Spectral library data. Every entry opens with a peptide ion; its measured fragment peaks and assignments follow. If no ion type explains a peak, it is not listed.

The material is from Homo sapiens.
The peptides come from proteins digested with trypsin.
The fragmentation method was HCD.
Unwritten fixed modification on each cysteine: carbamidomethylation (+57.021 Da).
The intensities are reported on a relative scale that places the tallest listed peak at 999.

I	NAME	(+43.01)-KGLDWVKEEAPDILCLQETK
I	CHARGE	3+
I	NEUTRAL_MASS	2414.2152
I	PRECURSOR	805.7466
m/z & intensidade & atribuição \\
213.087 & 615 & int(PD) \\
248.160 & 260 & y(2) \\
274.121 & 135 & int(LC) \\
325.186 & 141 & b(3)-NH3 \\
326.170 & 280 & int(PDI) \\
359.192 & 163 & y(3)-H2O \\
377.204 & 130 & y(3) \\
439.254 & 137 & int(PDIL) \\
440.212 & 308 & b(4)-NH3 \\
458.225 & 290 & int(KEEA) \\
505.261 & 217 & y(4) \\
600.309 & 132 & b(10)++ \\
608.815 & 685 & y(10)++ \\
618.346 & 359 & y(5) \\
626.293 & 156 & b(5)-NH3 \\
725.360 & 275 & b(6)-NH3 \\
778.375 & 999 & y(6) \\
891.459 & 864 & y(7) \\
1004.544 & 290 & y(8) \\
1111.547 & 129 & b(9)-NH3 \\
1119.572 & 332 & y(9) \\
1182.582 & 368 & b(10)-NH3 \\
1199.605 & 233 & b(10) \\
1216.622 & 894 & y(10) \\
1287.656 & 146 & y(11) \\
1394.654 & 156 & b(12)-NH3 \\
Match confidence: 99%

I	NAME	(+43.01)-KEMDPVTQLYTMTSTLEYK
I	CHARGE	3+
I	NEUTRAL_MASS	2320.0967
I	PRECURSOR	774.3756
m/z & intensidade & atribuição \\
173.128 & 340 & int(VT-CO) \\
197.128 & 152 & int(PV) \\
201.123 & 999 & int(VT) \\
212.103 & 182 & int(TQ-H2O) \\
230.113 & 250 & int(TQ) \\
284.123 & 175 & b(2)-NH3 \\
310.174 & 277 & y(2) \\
406.194 & 260 & int(LEY) \\
413.691 & 318 & b(7)-H2O++ \\
421.206 & 141 & y(3)-H2O \\
439.219 & 160 & y(3) \\
477.721 & 144 & b(8)-H2O++ \\
547.218 & 248 & b(4) \\
644.268 & 326 & b(5) \\
726.322 & 146 & b(6)-NH3 \\
740.382 & 249 & y(6) \\
743.335 & 412 & b(6) \\
841.421 & 387 & y(7) \\
972.446 & 594 & b(8) \\
1073.513 & 506 & y(9) \\
1236.582 & 418 & y(10) \\
Match confidence: 99%